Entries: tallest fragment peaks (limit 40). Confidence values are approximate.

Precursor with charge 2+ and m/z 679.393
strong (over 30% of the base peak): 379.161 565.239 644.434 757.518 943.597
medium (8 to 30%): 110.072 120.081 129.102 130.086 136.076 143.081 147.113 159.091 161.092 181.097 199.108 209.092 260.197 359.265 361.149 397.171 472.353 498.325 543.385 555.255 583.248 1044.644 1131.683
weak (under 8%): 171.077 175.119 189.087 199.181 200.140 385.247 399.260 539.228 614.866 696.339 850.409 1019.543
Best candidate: EPSTWLTALVLK, confident
Explained intensity: 71%
Order not fixed by the main ion series: none
Peak annotations: 129.102 [y1-H2O]; 130.086 [y1-NH3]; 147.113 [y1]; 159.091 [W immonium]; 161.092 [int(ST-CO)]; 171.077 [int(ST-H2O)]; 189.087 [int(ST)]; 199.108 [a2]; 209.092 [b2-H2O]; 260.197 [y2]; 359.265 [y3]; 385.247 [int(TALV)]; 397.171 [b4-H2O]; 399.260 [int(LTAL)]; 472.353 [y4]; 543.385 [y5]; 583.248 [b5-H2O]; 614.866 [y11²⁺]; 644.434 [y6]; 696.339 [b6-H2O]; 757.518 [y7]; 943.597 [y8]; 1044.644 [y9]; 1131.683 [y10]

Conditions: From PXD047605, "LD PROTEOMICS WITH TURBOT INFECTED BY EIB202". The sample is from Scophthalmus maximus. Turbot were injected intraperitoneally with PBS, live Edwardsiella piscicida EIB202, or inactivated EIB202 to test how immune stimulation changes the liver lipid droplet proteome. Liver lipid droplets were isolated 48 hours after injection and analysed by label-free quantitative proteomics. Sample conditions: material: liver lipid droplets; time: 48 hours post-injection; treatment: PBS injection (control). Protein digestion was performed with trypsin. The measurements used Q Exactive HF as the mass spectrometer and HCD for fragmentation.